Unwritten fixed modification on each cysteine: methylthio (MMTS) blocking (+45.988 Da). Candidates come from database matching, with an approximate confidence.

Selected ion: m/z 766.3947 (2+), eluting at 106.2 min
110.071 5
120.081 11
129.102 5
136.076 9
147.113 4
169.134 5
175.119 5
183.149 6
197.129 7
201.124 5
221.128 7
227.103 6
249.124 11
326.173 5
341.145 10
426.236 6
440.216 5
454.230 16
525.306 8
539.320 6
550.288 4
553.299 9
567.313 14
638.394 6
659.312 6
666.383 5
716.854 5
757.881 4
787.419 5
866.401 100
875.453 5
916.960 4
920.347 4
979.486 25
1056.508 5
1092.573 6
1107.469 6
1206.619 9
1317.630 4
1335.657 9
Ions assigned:
120.081,imm. F
169.134,a2
175.119,y1
197.129,b2
227.103,int. PE
326.173,b3
341.145,int. PEN
440.216,b4
454.230,int. PENL
525.306,a5
553.299,b5
567.313,int. PENLL
666.383,b6
716.854,y12^2
757.881,p-17^2
866.401,y7
979.486,y8
1092.573,y9
1206.619,y10
1335.657,y11
Best match: VPENLLPFAVQCR
Chance of being right: 99%
Modifications: only the fixed ones
Calculated mass: 1530.7687 Da
Error: +4.0 ppm
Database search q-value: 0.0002
Taxon: Rattus norvegicus
Neutral mass: 1530.775 Da
Residues whose order the peaks leave open: P7-C12

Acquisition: Sample source (organism): Rattus norvegicus. The study asks how a spontaneous nonsense mutation in the Tuft1 gene, found in the BXH6 recombinant inbred rat strain, affects glucose and lipid metabolism. Liver proteomes of four wild-type and four Tuft1 mutant BXH6 rats were compared by label-free DDA proteomics. The proteins were cleaved with trypsin. Which instrument and fragmentation? Orbitrap Exploris 480 and HCD.